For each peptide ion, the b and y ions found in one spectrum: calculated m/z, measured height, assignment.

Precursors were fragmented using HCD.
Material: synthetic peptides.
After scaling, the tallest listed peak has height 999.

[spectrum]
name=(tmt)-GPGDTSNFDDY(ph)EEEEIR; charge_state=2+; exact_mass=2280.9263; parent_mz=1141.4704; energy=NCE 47
175.119:999 = y1,
287.192:490 = b1,
288.203:849 = y2,
384.244:40 = b2,
417.246:210 = y3,
441.266:160 = b3,
546.288:220 = y4,
556.293:799 = b4,
657.341:180 = b5,
675.331:160 = y5,
744.373:80 = b6,
804.373:30 = y6,
858.415:170 = b7,
1047.403:60 = y7,
1120.511:50 = b9,
1162.430:50 = y8,
1235.538:60 = b10

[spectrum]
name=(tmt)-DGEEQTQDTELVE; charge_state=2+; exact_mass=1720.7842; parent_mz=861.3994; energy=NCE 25
148.060:125 = y1,
247.129:687 = y2,
360.213:156 = y3,
489.255:62 = y4,
531.261:187 = b3,
660.304:343 = b4,
788.362:999 = b5,
889.410:500 = b6,
1017.469:531 = b7,
1132.496:343 = b8,
1233.543:125 = b9,
1362.586:500 = b10,
1475.670:219 = b11

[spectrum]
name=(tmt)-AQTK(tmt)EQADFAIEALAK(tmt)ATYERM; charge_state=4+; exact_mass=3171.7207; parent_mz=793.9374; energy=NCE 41
301.207:110 = b1,
306.159:130 = y2,
429.266:130 = b2,
435.202:40 = y3,
444.289:100 = b4(2+),
508.811:200 = b5(2+),
530.314:70 = b3,
564.308:60 = y7(2+),
572.840:210 = b6(2+),
598.265:50 = y4,
599.826:50 = y8(2+),
608.359:80 = b7(2+),
665.872:999 = b8(2+),
691.887:120 = y10(2+),
699.313:70 = y5,
739.406:370 = b9(2+),
770.350:110 = y6,
774.925:649 = b10(2+),
801.800:60 = b16(3+),
812.950:80 = y12(2+),
831.467:180 = b11(2+),
848.469:70 = y13(2+),
895.988:180 = b12(2+),
922.003:120 = y14(2+),
931.507:110 = b13(2+),
956.530:40 = b20(3+),
979.516:50 = y15(2+),
1015.035:40 = y16(2+),
1127.608:50 = y7,
1198.645:80 = y8,
1382.766:40 = y10